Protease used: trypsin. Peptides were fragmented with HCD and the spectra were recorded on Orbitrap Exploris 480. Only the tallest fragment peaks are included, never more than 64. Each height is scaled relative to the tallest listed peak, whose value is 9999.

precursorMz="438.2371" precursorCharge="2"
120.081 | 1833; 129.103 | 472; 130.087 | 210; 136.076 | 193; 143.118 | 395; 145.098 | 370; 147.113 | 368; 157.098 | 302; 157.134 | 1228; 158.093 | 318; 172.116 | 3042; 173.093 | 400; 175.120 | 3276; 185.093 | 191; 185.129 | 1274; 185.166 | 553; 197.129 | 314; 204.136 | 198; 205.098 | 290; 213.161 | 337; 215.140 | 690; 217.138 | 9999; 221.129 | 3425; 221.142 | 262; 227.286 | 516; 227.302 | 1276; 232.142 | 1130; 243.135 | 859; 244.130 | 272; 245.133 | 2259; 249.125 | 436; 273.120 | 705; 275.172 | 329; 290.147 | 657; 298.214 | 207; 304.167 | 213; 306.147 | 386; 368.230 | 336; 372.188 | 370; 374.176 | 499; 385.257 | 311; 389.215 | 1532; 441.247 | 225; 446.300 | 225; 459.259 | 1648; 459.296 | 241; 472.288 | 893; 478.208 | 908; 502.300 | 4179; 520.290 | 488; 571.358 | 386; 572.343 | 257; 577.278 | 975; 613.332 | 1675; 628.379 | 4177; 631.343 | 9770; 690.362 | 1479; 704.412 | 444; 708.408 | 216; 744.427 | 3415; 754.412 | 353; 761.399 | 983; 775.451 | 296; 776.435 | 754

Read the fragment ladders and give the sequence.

A neutral mass of 874.460 Da follows from the precursor at m/z 438.2371 with charge 2+.

The y ladder begins at 19.018 (water plus a proton) and is read from the C-terminus:
y1 175.120: +156.102 = R
y2 290.147: +115.027 = D
y3 389.215: +99.068 = V
y4 502.300: +113.085 = L/I
y5 631.343: +129.043 = E
y6 744.427: +113.084 = L/I
Last y ion to whole peptide (MH+): 131.04 = M

b ions, from the N-terminus, starting at a proton (1.007):
b2 245.133: +244.126 = maybe F + P, or L/I + M; order not shown
b3 374.176: +129.043 = E

The peptide comes out as MLEIVDR, calculated mass 874.458 Da. Caveat: nothing in these steps tells L from I.

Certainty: almost certain, 99%
Matched peaks: 158.093 y1-NH3, 175.120 y1, 185.166 int. IV-CO, 213.161 int. IV, 215.140 int. LE-CO, 217.138 a2, 243.135 int. LE, 245.133 b2, 273.120 y2-NH3, 290.147 y2, 372.188 y3-NH3, 374.176 b3, 389.215 y3, 502.300 y4, 613.332 y5-H2O, 631.343 y5, 744.427 y6